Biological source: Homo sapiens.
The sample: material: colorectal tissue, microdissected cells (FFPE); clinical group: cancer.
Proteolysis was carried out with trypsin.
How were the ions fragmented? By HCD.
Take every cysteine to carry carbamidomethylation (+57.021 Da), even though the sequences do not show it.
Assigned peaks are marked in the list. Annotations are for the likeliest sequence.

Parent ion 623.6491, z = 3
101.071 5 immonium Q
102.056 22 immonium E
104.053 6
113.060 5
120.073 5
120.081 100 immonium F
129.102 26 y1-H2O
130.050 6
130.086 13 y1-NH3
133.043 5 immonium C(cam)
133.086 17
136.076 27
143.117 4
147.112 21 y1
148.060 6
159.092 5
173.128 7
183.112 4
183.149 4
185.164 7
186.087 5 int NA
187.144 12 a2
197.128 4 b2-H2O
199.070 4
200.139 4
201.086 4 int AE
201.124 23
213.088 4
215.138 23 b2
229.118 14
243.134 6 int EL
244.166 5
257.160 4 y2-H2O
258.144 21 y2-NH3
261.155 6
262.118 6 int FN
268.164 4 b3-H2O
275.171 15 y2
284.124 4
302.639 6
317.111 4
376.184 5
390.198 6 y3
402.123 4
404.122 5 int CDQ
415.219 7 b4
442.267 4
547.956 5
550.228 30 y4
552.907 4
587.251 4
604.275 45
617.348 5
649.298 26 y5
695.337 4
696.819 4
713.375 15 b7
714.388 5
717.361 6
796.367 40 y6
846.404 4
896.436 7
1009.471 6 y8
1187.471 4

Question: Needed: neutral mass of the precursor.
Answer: Evaluating 3 × (m/z − 1.00728) gives 1867.925 Da.

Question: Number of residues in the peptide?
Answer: The peptide is 16 residues long.

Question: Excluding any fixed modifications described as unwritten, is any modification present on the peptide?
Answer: No modification to report.

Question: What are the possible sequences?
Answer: ITAELNAFNVFVCDQK (0.99)